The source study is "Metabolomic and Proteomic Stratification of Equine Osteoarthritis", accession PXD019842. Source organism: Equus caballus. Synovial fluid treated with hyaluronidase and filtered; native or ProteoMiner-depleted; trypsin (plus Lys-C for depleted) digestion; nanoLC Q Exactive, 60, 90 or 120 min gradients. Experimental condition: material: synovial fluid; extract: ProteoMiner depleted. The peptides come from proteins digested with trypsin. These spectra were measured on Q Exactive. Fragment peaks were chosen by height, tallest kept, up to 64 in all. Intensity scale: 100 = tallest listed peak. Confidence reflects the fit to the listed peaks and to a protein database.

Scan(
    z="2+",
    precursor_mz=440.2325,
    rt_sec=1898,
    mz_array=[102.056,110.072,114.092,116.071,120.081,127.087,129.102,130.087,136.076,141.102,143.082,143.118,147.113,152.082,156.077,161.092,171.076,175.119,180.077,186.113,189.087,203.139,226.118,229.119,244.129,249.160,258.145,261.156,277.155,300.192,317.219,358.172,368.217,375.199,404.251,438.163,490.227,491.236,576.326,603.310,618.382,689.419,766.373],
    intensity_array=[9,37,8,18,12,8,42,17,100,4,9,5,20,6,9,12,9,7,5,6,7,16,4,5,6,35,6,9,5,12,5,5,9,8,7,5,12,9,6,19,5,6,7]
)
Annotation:
| m/z | ion |
|---|---|
| 147.113 | y1 |
| 261.156 | y2 |
| 375.199 | y3 |
| 490.227 | y4 |
| 603.310 | y5 |
| 766.373 | y6 |
| 277.155 | b2 |
| 129.102 | y1-H2O |
| 130.087 | y1-NH3 |
| 244.129 | y2-NH3 |
| 358.172 | y3-NH3 |
| 249.160 | a2 |
| 229.119 | internal-LD |
| 136.076 | imm. Y |
Best candidate: LYLDNNK
Confidence in the match: very strong, 99%
Calculated monoisotopic mass: 878.4498 Da
Mass error: +0.8 ppm
Matched intensity: 53%
Bonds covered: 6 of 6
Neutral mass: 878.450 Da
Cleavage: one end was not made by the enzyme
Order taken from the database: none